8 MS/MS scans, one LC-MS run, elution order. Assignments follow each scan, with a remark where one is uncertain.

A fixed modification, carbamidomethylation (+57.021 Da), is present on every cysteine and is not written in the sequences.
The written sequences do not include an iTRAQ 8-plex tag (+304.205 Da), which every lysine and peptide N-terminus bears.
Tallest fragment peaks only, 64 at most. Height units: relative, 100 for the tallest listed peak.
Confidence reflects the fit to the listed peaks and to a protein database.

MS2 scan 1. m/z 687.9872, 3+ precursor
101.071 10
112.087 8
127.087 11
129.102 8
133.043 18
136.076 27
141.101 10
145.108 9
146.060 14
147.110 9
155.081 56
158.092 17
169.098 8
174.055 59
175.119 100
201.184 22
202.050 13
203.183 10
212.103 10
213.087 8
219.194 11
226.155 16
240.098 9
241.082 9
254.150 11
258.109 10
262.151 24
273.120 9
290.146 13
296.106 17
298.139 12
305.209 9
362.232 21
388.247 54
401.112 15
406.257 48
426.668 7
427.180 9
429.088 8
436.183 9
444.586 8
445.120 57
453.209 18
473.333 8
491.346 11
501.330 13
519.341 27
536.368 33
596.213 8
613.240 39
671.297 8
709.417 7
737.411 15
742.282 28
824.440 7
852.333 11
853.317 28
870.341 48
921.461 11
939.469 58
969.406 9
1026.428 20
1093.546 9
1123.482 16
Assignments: 101.07 imm(Q) | 112.09 imm(R-NH3) | 127.09 internal PG-CO | 133.04 imm(C(cam)) | 136.08 imm(Y) | 155.08 internal PG | 158.09 y1-NH3+ | 175.12 y1+ | 213.09 internal DP | 240.10 internal QE-H2O | 254.15 internal PGV | 258.11 internal QE | 273.12 y2-NH3+ | 290.15 y2+ | 305.21 whole tag | 406.26 b1+ | 426.67 y6-H2O++ | 436.18 y3-NH3+ | 453.21 y3+ | 491.35 a2+ | 501.33 b2-H2O+ | 519.34 b2+ | 596.21 y4-NH3+ | 613.24 y4+ | 709.42 a3+ | 737.41 b3+ | 742.28 y5+ | 824.44 b4+ | 852.33 y6-H2O+ | 853.32 y6-NH3+ | 870.34 y6+ | 921.46 b5-H2O+ | 939.47 b5+ | 969.41 y7+ | 1026.43 y8+ | 1093.55 b7+ | 1123.48 y9+
Sequence: TLW[Dioxidation]SDPGVQECYDR
Est. probability: 0.90
Runners-up: n/a
Error: -0.9 ppm | From protein: Guanine nucleotide-binding protein subunit alpha-11 (Gna11, Q9JID2) | Stretches of unproven order: none

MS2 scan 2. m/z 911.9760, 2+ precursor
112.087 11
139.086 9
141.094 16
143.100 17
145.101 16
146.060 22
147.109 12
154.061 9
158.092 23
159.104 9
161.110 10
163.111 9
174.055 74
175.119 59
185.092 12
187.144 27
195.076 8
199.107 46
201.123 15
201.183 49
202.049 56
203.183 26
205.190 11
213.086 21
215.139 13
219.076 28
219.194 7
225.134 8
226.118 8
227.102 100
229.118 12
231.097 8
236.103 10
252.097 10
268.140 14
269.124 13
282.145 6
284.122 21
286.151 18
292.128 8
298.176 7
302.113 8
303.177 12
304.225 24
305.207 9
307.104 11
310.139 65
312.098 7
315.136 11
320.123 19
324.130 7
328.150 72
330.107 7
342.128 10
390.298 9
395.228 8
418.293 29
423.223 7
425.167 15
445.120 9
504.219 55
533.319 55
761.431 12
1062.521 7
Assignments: 112.09 imm(R-NH3) | 158.09 y1-NH3+ | 175.12 y1+ | 286.15 y2-NH3+ | 303.18 y2+ | 305.21 whole tag | 310.14 internal PET-H2O | 328.15 internal PET | 342.13 internal DPE | 390.30 a1+ | 418.29 b1+ | 504.22 y3-NH3+ | 533.32 b2+ | 761.43 b4+ | 1062.52 y8+
Sequence: LDIDPETITW[Dioxidation]QR
Est. probability: 0.40
Runners-up: n/a

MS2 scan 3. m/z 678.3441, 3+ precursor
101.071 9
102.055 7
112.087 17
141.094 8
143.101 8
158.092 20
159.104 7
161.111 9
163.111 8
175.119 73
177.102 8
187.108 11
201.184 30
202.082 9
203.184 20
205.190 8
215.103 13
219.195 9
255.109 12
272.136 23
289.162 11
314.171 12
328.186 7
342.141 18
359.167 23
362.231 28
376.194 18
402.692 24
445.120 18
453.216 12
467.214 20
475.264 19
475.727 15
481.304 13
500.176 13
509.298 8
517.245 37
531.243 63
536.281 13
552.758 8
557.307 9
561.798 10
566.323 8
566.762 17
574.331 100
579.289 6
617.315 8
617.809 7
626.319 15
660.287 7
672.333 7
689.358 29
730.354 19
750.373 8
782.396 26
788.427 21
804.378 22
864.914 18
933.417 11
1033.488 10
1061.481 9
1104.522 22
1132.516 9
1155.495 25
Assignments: 101.07 imm(Q) | 102.06 imm(E) | 112.09 imm(R-NH3) | 158.09 y1-NH3+ | 175.12 y1+ | 187.11 internal VS | 202.08 internal SN | 215.10 internal VD | 272.14 y2-NH3+ | 289.16 y2+ | 314.17 internal VDV | 328.19 internal IVD | 359.17 y3-NH3+ | 362.23 b1+ | 376.19 y3+ | 475.26 y4+ | 481.30 a2+ | 509.30 b2+ | 557.31 y5-NH3+ | 566.32 b3+ | 574.33 y5+ | 672.33 precursor-H2O+++ | 689.36 y6+ | 788.43 y7+ | 804.38 b5+ | 933.42 b6+ | 1033.49 a7+ | 1061.48 b7+ | 1104.52 a8+ | 1132.52 b8+
Sequence: GFGTDEQAIVDVVSNR and a sodium ion in place of a proton (+21.982 Da), position not fixed by the fragments
Est. probability: 0.90
Runners-up: n/a
From protein: Annexin (Anxa7, F7F6D1)

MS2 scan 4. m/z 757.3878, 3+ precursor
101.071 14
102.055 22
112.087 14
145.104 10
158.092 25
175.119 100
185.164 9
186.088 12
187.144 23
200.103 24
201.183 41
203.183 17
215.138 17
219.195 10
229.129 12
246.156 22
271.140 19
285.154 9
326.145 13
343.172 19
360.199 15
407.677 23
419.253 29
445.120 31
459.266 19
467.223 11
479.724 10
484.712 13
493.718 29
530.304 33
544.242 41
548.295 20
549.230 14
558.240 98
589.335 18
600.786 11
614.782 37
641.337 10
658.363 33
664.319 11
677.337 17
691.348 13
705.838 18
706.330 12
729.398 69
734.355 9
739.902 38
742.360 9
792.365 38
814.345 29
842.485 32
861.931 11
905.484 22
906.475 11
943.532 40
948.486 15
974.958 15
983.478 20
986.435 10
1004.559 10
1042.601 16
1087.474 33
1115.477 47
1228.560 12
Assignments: 101.07 imm(Q) | 102.06 imm(E) | 112.09 imm(R-NH3) | 158.09 y1-NH3+ | 175.12 y1+ | 186.09 internal NA | 187.14 internal TL-CO | 200.10 internal AQ | 215.14 internal TL | 229.13 y2-NH3+ | 246.16 y2+ | 271.14 internal AQA | 285.15 internal AVN | 343.17 y3-NH3+ | 360.20 y3+ | 419.25 b1+ | 459.27 y4+ | 530.30 y5+ | 548.30 b2+ | 641.34 y6-NH3+ | 658.36 y6+ | 677.34 b3+ | 729.40 y7+ | 814.35 b4+ | 842.49 y8+ | 861.93 y16++ | 943.53 y9+ | 986.44 b6+ | 1042.60 y10+ | 1087.47 a7+ | 1115.48 b7+ | 1228.56 b8+
Sequence: NEEDATELVTLAQAVNAR, carrying a sodium ion in place of a proton (+21.982 Da) at an undetermined site
Est. probability: 0.90
Runners-up: n/a
From protein: Ubiquitin-like modifier-activating enzyme 1 (Uba1, Q5U300)

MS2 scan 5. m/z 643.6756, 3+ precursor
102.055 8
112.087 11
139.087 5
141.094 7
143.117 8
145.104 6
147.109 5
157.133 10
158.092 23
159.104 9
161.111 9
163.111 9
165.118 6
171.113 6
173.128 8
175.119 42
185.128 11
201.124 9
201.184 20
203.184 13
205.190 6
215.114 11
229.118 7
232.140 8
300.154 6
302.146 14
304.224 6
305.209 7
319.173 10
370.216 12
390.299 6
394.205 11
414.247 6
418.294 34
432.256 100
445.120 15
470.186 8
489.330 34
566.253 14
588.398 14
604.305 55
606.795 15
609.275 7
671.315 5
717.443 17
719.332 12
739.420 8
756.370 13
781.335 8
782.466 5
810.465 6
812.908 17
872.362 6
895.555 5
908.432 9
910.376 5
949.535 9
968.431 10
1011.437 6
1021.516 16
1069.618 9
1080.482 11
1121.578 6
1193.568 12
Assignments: 112.09 imm(R-NH3) | 143.12 internal AV-CO | 157.13 internal AL-CO | 158.09 y1-NH3+ | 171.11 internal AV | 173.13 internal LS-CO | 175.12 y1+ | 185.13 internal AL | 201.12 internal LS | 215.11 y2-NH3+ | 229.12 internal LD | 232.14 y2+ | 302.15 y3-NH3+ | 305.21 whole tag | 319.17 y3+ | 390.30 a1+ | 414.25 y4-H2O+ | 418.29 b1+ | 432.26 y4+ | 489.33 b2+ | 588.40 b3+ | 604.31 y6+ | 671.32 y13++ | 719.33 y7+ | 739.42 b4+ | 756.37 y15++ | 782.47 a5+ | 810.47 b5+
Sequence: LAVEALSSLDGDLSGR + a sodium ion in place of a proton (+21.982 Da) (site open)
Est. probability: 0.90
Runners-up: n/a
From protein: Creatine kinase B-type (Ckb, P07335)

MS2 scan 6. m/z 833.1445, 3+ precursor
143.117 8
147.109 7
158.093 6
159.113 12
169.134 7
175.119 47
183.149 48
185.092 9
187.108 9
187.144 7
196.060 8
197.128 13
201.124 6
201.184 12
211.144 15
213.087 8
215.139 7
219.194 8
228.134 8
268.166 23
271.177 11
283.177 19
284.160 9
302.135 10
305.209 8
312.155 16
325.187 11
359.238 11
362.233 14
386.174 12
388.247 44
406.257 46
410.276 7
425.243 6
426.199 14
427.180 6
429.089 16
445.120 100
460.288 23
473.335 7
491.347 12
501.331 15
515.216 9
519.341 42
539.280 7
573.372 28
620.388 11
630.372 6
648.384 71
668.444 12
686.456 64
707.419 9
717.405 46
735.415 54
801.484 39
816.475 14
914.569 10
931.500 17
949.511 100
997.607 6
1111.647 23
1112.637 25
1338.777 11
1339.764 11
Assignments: no assignments
Sequence: no peptide assigned

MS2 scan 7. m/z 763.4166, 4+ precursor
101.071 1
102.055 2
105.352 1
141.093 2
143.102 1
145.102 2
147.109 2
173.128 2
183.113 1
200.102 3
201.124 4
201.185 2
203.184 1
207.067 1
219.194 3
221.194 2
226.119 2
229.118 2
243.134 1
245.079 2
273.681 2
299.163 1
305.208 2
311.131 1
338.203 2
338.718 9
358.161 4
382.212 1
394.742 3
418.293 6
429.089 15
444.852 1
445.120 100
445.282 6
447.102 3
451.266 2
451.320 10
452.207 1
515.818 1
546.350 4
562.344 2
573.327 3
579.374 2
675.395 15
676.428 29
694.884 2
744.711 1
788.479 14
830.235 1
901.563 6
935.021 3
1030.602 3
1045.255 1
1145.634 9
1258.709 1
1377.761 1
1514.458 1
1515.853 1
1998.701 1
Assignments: 101.07 imm(Q) | 102.06 imm(E) | 305.21 whole tag | 338.72 y3++ | 358.16 internal IED | 418.29 b1+ | 451.32 y1+ | 546.35 b2+ | 562.34 y2-NH3+ | 579.37 y2+ | 675.40 b3+ | 676.43 y3+ | 788.48 b4+ | 901.56 b5+ | 1030.60 b6+ | 1145.63 b7+ | 1258.71 b8+
Sequence: IQEIIEDLEAQ[Deamidated]VTLECAIPQK picked at isotope +1
Est. probability: 0.55
Runners-up: IQEIIEDLEAQVTLECAIPQK picked at isotope +2 (prob. 0.35)
Deamidation and a 13C precursor both add about 1 Da.
From protein: Vigilin (Hdlbp, Q9Z1A6)

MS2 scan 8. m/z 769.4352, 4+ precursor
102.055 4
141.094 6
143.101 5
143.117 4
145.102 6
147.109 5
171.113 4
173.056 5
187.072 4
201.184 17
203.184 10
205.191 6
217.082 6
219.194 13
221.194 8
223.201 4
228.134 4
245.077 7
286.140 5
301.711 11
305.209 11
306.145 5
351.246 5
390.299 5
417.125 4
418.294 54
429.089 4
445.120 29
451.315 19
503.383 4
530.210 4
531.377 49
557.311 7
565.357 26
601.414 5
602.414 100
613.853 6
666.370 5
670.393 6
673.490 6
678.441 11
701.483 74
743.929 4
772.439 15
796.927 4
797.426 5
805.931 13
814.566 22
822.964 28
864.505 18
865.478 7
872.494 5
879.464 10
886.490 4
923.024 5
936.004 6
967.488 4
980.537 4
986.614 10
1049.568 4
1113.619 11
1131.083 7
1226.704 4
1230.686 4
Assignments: 102.06 imm(E) | 143.12 internal AV-CO | 171.11 internal AV | 173.06 internal GD | 217.08 internal DT | 228.13 internal LN | 245.08 internal DE | 286.14 internal IGD | 305.21 whole tag | 306.15 internal TGF | 390.30 a1+ | 417.13 internal GDED | 418.29 b1+ | 451.32 y1+ | 503.38 a2+ | 531.38 b2+ | 557.31 y8++ | 565.36 y2+ | 602.41 b3+ | 613.85 y9++ | 670.39 y10++ | 673.49 a4+ | 678.44 y3+ | 701.48 b4+ | 743.93 y11++ | 772.44 y12++ | 814.57 b5+ | 822.96 y13++ | 872.49 y14++ | 886.49 y5+ | 923.02 y15++ | 980.54 y16++ | 986.61 b7+ | 1113.62 y8+ | 1131.08 y19++ | 1226.70 y9+ | 1230.69 b9+
Sequence: LIAVIGDEDTVTGFLLGGIGELNK and a sodium ion in place of a proton (+21.982 Da), position not fixed by the fragments
Est. probability: 0.90
Runners-up: n/a
From protein: V-type proton ATPase subunit F (Atp6v1f, P50408)

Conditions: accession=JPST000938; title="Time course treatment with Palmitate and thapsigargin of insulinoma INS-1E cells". Origin (species): Rattus rattus. The sample: material: INS-1E insulinoma cells; strain: INS-1E. Cleavage enzyme: trypsin. MS/MS on LTQ Orbitrap Velos, fragmentation by HCD.